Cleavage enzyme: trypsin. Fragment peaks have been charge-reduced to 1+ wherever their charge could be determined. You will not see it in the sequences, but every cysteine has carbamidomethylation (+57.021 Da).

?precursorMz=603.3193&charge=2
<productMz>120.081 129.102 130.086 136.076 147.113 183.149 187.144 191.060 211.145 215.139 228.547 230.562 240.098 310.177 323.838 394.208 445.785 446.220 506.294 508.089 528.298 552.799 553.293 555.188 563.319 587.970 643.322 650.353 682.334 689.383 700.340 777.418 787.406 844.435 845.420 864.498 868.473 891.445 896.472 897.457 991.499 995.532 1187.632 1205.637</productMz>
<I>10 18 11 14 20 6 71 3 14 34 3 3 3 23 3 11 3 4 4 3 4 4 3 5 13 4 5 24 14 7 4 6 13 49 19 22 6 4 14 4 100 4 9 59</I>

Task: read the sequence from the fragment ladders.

The precursor has m/z 603.3193 and charge 2+, which gives a neutral mass of 1204.624 Da.

Stepping through the y ions from the C-terminus, beginning from water plus a proton (19.018):
y1 147.113: +128.095 = K
y2 310.177: +163.064 = Y
y4 506.294: +196.117 = a mass that would fit P + V
y5 563.319: +57.025 = G
y6 650.353: +87.034 = S
y7 787.406: +137.053 = H
y8 844.435: +57.029 = G
y9 991.499: +147.064 = F
From the last y ion up to MH+: 214.13 = a mass that would fit L/I + T

We read the b series from the N-terminus, starting from a proton (1.007):
b2 215.139: +214.132 = a mass that would fit L/I + T
b(n) 643.322: +428.183 = an unassigned stretch
b(n) 700.340: +57.018 = G
b(n) 896.472: +196.132 = a mass that would fit P + V
Last b ion to whole peptide (MH+, less water): 291.15 = a mass that would fit K + Y

These steps get as far as <214.132>FGHSG<196.132>YK, leaving the gaps open.

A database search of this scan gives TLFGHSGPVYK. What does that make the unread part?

214.132: TL, 214.132 by calculation
196.132: PV, 196.121 by calculation
Whole peptide: calculated 1204.624 Da, measured 1204.624.

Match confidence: 99%
Fragment annotation: 120.08 is immonium F, 129.10 is y(1)-H2O, 130.09 is y(1)-NH3, 136.08 is immonium Y, 147.11 is y(1), 187.14 is a(2), 215.14 is b(2), 310.18 is y(2), 394.21 is y(7)^2+, 506.29 is y(4), 552.80 is y(10)^2+, 563.32 is y(5), 643.32 is b(6), 650.35 is y(6), 682.33 is b(7)-H2O, 700.34 is b(7), 787.41 is y(7), 844.44 is y(8), 868.47 is a(9), 896.47 is b(9), 991.50 is y(9), 1205.64 is p